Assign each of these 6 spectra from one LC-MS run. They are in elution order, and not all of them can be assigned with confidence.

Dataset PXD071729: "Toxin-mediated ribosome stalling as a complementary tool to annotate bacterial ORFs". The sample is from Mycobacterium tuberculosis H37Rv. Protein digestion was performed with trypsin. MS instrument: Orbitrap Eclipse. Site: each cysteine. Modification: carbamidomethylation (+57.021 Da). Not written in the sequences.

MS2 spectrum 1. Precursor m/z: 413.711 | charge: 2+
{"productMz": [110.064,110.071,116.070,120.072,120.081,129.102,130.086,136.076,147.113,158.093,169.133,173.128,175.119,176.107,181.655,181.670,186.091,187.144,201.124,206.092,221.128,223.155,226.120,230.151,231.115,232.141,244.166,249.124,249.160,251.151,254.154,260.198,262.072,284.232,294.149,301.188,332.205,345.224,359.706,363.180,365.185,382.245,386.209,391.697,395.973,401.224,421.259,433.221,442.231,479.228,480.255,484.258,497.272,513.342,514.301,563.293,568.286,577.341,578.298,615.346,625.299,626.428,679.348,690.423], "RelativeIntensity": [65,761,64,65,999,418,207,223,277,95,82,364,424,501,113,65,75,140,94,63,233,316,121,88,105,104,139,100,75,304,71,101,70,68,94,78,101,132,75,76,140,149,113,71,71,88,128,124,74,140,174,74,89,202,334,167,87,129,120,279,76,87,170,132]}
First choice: FTVNAM[Oxidation]K, 0.99
Chemical formula: C36H59N9O11S
Calculated monoisotopic mass: 825.4055 Da
Precursor neutral mass: 825.407 Da
Fragment assignments: 147.113 is y1, 294.149 is y2, 365.185 is y3, 479.228 is y4, 578.298 is y5, 679.348 is y6, 249.124 is b2, 129.102 is y1-H2O, 130.086 is y1-NH3, 230.151 is y2-CH4SO, 301.188 is y3-CH4SO, 514.301 is y5-CH4SO, 615.346 is y6-CH4SO, 231.115 is b2-H2O, 221.128 is a2, 120.081 is imm(F)

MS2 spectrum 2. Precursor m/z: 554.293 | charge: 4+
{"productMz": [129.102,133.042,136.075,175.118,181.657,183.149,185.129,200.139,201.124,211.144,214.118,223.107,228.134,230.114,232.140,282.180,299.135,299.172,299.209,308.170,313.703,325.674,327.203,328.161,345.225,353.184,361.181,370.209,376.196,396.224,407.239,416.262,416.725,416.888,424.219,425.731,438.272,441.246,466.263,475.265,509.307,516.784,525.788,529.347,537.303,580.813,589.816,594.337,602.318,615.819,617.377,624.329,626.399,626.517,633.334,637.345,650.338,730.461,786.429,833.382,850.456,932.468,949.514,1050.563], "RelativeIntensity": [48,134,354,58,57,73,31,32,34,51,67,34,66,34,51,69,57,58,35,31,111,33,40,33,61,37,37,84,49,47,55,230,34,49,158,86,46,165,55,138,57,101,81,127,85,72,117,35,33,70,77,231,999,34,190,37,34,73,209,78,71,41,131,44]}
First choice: KANAQHTVVTQSYCPLALGR, 0.99
Chemical formula: C95H156N30O29S
Calculated monoisotopic mass: 2213.1375 Da
Precursor neutral mass: 2213.143 Da
Fragment assignments: 175.118 is y1, 232.140 is y2, 345.225 is y3, 416.262 is y4, 529.347 is y5, 626.399 is y6, 313.703 is y6^2, 786.429 is y7, 200.139 is b2, 650.338 is b6, 325.674 is b6^2, 376.196 is b7^2, 850.456 is b8, 425.731 is b8^2, 949.514 is b9, 475.265 is b9^2, 1050.563 is b10, 525.788 is b10^2, 589.816 is b11^2, 633.334 is b12^2, 932.468 is y8-NH3, 416.725 is b8-H2O^2, 466.263 is b9-H2O^2, 516.784 is b10-H2O^2, 580.813 is b11-H2O^2, 624.329 is b12-H2O^2, 183.149 is PL-CO internal, 185.129 is LA internal, 201.124 is TV internal, 211.144 is PL internal, 230.114 is TQ internal, 282.180 is PLA internal, 133.042 is imm(C(cam)), 136.075 is imm(Y)
Probable second peptide in the scan: VHAVPLIVGTNAEEGR [z=3] - 308.170 is b3, 361.181 is y3, 407.239 is b4, 617.377 is b6, 730.461 is b7

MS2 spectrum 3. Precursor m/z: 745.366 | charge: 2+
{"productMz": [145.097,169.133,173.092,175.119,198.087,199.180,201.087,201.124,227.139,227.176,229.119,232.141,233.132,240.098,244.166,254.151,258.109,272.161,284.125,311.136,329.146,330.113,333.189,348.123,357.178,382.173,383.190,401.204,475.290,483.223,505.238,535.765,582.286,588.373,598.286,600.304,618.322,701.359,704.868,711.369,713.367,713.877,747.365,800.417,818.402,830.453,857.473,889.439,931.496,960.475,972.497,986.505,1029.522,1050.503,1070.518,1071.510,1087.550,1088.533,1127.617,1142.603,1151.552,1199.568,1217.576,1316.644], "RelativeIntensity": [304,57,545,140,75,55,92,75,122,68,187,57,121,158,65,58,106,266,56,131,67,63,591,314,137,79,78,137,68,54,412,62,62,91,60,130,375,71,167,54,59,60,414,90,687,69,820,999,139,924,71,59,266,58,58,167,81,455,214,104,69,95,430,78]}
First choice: AEM[Oxidation]IGDPGDLSQIK, 0.95
Chemical formula: C62H104N16O24S
Calculated monoisotopic mass: 1488.7130 Da
Precursor neutral mass: 1488.717 Da
Fragment assignments: 475.290 is y4, 588.373 is y5, 857.473 is y8, 972.497 is y9, 1029.522 is y10, 1142.603 is y11, 201.087 is b2, 348.123 is b3, 284.125 is b3-CH4SO, 330.113 is b3-H2O, 173.092 is a2, 713.367 is prec-CH4SO^2
Probable second peptide in the scan: TAVEQAAAELGDTGR [z=2] - 175.119 is y1, 232.141 is y2, 272.161 is b3, 333.189 is y3, 401.204 is b4, 505.238 is y5, 600.304 is b6, 618.322 is y6, 747.365 is y7, 818.402 is y8, 889.439 is y9, 960.475 is y10, 1088.533 is y11, 1217.576 is y12, 1316.644 is y13

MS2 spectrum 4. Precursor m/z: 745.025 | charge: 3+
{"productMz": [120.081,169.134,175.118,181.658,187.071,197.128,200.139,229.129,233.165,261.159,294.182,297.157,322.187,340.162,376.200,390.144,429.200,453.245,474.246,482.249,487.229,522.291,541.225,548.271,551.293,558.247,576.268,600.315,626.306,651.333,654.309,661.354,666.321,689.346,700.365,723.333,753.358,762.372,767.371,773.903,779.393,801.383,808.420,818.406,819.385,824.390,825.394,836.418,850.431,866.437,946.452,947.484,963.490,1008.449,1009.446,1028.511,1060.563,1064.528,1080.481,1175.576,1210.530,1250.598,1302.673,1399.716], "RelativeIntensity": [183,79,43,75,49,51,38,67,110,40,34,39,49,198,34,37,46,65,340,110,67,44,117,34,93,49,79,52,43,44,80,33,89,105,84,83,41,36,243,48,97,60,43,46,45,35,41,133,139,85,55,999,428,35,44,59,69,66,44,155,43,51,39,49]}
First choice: AGNM[Oxidation]LSVFFGETPVTDFASAR, 0.90
Chemical formula: C99H149N25O32S
Calculated monoisotopic mass: 2232.0521 Da
Precursor neutral mass: 2232.053 Da
Fragment assignments: 175.118 is y1, 551.293 is y5, 666.321 is y6, 767.371 is y7, 866.437 is y8, 963.490 is y9, 482.249 is y9^2, 1064.528 is y10, 1250.598 is y12, 390.144 is b4, 229.129 is y2-NH3, 1175.576 is y11-H2O, 120.081 is imm(F)
Probable second peptide in the scan: FIGEEIFPGGQLPAQEDIFK [z=3] - 261.159 is b2, 294.182 is y2, 522.291 is y4, 576.268 is b5, 651.333 is y5, 689.346 is b6, 779.393 is y6, 836.418 is b7, 850.431 is y7, 947.484 is y8, 1060.563 is y9, 1302.673 is y12, 1399.716 is y13

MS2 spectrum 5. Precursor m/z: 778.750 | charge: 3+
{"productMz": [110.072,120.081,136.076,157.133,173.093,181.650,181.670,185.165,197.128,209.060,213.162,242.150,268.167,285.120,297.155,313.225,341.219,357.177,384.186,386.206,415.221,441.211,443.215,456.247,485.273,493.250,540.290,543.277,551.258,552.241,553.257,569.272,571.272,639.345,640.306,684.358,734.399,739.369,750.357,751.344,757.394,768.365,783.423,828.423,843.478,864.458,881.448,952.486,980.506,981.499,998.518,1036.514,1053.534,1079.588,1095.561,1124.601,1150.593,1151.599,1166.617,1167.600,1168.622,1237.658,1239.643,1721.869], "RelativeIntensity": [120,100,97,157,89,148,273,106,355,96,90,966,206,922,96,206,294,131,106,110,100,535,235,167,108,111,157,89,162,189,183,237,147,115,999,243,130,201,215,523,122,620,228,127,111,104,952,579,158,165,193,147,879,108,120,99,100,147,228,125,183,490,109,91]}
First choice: GALVDDIVNTVAITAIQAQGVHE, 0.99
Chemical formula: C101H168N28O35
Calculated monoisotopic mass: 2333.2227 Da
Precursor neutral mass: 2333.228 Da
Fragment assignments: 285.120 is y2, 384.186 is y3, 441.211 is y4, 569.272 is y5, 640.306 is y6, 768.365 is y7, 881.448 is y8, 952.486 is y9, 1053.534 is y10, 1166.617 is y11, 1237.658 is y12, 242.150 is b3, 341.219 is b4, 456.247 is b5, 571.272 is b6, 684.358 is b7, 783.423 is b8, 998.518 is b10, 1168.622 is b12, 551.258 is y5-H2O, 552.241 is y5-NH3, 750.357 is y7-H2O, 751.344 is y7-NH3, 1036.514 is y10-NH3, 553.257 is b6-H2O, 980.506 is b10-H2O, 981.499 is b10-NH3, 1151.599 is b12-NH3, 313.225 is a4, 543.277 is a6, 173.093 is TA internal, 185.165 is LV-CO internal, 213.162 is LV internal, 386.206 is NTVA internal, 443.215 is LVDD internal, 110.072 is imm(H)

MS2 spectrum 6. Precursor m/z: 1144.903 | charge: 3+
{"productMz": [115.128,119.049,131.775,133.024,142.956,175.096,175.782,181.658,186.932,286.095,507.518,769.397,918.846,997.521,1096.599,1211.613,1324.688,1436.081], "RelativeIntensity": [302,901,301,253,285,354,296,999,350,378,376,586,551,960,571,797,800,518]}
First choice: SGDGAEAELREDDVVQPVAGILDVLDNYAFVR, 0.60; alternatively another sequence or form, 0.40
Precursor neutral mass: 3431.687 Da
Fragment assignments: 769.397 is y6, 997.521 is y8, 1096.599 is y9, 1211.613 is y10, 1324.688 is y11